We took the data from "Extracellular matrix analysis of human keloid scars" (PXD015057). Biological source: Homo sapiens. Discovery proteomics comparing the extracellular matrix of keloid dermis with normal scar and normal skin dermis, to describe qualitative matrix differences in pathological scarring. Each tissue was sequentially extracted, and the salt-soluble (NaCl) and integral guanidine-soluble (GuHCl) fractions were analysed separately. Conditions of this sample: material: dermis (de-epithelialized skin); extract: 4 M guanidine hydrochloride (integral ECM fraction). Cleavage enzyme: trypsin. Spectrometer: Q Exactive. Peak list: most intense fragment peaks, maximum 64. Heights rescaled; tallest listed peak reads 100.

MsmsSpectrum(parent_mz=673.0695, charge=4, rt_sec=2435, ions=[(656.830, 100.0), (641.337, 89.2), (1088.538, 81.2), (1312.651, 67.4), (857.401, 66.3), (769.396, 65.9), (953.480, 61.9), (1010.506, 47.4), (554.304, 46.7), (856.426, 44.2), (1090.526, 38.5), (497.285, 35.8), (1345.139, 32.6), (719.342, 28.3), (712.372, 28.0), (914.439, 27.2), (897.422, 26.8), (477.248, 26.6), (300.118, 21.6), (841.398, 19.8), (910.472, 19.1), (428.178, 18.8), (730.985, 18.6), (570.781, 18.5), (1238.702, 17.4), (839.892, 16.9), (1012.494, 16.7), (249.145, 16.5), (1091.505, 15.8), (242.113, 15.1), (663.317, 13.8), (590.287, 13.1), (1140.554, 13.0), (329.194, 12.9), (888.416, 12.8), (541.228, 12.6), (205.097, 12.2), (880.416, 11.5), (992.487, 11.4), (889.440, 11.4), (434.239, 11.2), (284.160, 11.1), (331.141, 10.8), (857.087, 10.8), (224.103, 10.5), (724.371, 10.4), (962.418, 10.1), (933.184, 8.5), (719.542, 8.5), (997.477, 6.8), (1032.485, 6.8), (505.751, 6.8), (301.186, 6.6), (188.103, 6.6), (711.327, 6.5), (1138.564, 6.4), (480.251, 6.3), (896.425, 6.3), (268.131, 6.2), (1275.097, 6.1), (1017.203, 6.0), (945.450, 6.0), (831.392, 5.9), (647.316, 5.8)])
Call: GFSGLQGPP(+15.99)GPPGSP(+15.99)GEQGPSGASGPAGPR, probability 65% / GFSGLQGPP(+15.99)GPP(+15.99)GSPGEQGPSGASGPAGPR, probability 5%
The doubt is over which residue is modified.
Neutral mass: 2688.249 Da
Marked peaks for the leading candidate:
  329.194 y(3)+
  497.285 y(5)+
  249.145 y(5)++
  554.304 y(6)+
  641.337 y(7)+
  712.372 y(8)+
  769.396 y(9)+
  856.426 y(10)+
  953.480 y(11)+
  477.248 y(11)++
  1010.506 y(12)+
  505.751 y(12)++
  1138.564 y(13)+
  719.342 y(16)++
  839.892 y(19)++
  888.416 y(20)++
  205.097 b(2)+
  590.287 b(6)+
  647.316 b(7)+
  914.439 b(10)+
  480.251 y(5)-NH3+
  992.487 y(12)-H2O+
  831.392 y(19)-NH3++
  331.141 b(4)-H2O+
  896.425 b(10)-H2O+
  897.422 b(10)-NH3+
  1090.526 b(12)-H2O+
  1091.505 b(12)-NH3+
  1345.139 precursor++
  224.103 int PGS-H2O
  242.113 int PGS
  268.131 int GPP(+15.99)
  300.118 int P(+15.99)GE
  428.178 int P(+15.99)GEQ
  541.228 int PGSP(+15.99)GE